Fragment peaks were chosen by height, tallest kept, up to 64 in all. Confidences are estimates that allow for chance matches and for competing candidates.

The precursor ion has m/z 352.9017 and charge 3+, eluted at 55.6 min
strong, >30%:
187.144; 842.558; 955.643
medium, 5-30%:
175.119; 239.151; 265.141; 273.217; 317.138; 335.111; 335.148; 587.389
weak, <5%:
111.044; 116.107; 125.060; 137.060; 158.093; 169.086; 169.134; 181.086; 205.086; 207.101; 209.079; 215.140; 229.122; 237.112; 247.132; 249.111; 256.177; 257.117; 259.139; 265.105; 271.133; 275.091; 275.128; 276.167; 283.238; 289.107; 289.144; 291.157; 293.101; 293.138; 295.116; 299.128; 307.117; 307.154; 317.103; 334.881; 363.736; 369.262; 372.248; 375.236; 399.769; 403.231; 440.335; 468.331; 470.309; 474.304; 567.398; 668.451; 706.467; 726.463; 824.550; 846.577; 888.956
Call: TLVRIVVTR, 99%
Mods: none
Explained intensity: 66%
Species: Homo sapiens
Peaks accounted for:
y1	175.12
y2	276.17
y3	375.24
y4	474.30
y5	587.39
y6^2+	372.25
y7	842.56
y8	955.64
b2	215.14
b4	470.31
y1-NH3	158.09
y2-NH3	259.14
y6-NH3	726.46
y6-NH3^2+	363.74
y7-H2O	824.55
a2	187.14
internal VR	256.18
internal LVR	369.26
internal VRIV	468.33

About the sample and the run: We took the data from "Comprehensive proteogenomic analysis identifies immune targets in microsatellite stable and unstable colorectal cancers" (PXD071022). Taxon: Homo sapiens. Conditions of this sample: material: primary tumor tissue (colon); clinical group: colorectal adenocarcinoma; extract: HLA class I peptides (W6/32 immunoprecipitation). The peptides were not produced by a protease digestion step. The instrument was Orbitrap Ascend.